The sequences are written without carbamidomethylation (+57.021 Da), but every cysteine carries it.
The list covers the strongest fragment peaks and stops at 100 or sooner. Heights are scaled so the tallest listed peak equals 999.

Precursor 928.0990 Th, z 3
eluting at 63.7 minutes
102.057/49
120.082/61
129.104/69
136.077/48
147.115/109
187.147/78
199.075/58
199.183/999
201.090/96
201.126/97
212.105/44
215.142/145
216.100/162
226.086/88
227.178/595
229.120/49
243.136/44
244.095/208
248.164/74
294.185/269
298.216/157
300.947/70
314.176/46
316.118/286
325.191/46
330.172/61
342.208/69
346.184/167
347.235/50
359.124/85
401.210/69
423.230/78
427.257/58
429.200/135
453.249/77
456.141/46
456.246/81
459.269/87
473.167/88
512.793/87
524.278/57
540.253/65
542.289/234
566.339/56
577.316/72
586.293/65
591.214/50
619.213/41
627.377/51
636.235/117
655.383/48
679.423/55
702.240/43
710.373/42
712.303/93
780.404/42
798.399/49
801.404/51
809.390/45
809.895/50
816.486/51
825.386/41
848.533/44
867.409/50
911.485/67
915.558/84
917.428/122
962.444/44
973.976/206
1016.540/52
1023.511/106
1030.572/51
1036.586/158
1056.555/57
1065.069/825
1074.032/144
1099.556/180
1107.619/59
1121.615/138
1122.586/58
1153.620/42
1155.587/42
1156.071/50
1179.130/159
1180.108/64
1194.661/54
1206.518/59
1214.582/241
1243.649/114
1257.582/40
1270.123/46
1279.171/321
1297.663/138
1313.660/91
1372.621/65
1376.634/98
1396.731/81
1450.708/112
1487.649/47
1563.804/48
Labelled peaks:
mz,ion
147.115,y1
294.185,y2
540.253,y4
712.303,y6
825.386,y7
962.444,y8
1206.518,y10
1376.634,y12
809.390,y14++
917.428,y16++
973.976,y17++
1023.511,y18++
1074.032,y19++
244.095,b2
359.124,b3
473.167,b4
636.235,b5
129.104,y1-H2O
1487.649,y13-NH3
226.086,b2-H2O
456.141,b4-NH3
619.213,b5-NH3
216.100,a2
330.172,int LTD
102.057,imm(E)
120.082,imm(F)
136.077,imm(Y)
809.895,y14++ iso1
Best match: NEDNYTVLTDIQGLEDHLGDMDFK [99%]
Modified residues: none
Elemental formula: C119H180N30O45S
Theoretical neutral mass: 2781.2440 Da
Mass error: +11.2 ppm
Share of listed intensity explained: 24%
Backbone bonds with an ion: 16 of 23
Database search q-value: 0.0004
Protein: Polyribonucleotide nucleotidyltransferase (pnp, A0AAW9JXG9)
Location: 475-498
Precursor neutral mass: 2781.275 Da

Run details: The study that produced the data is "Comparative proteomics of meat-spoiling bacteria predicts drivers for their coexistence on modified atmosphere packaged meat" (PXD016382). The sample: material: bacterial cells; medium: meat simulation medium; time: exponential growth phase. The digest was prepared with trypsin. For these measurements the instrument was Q Exactive HF-X and fragmentation was done by HCD.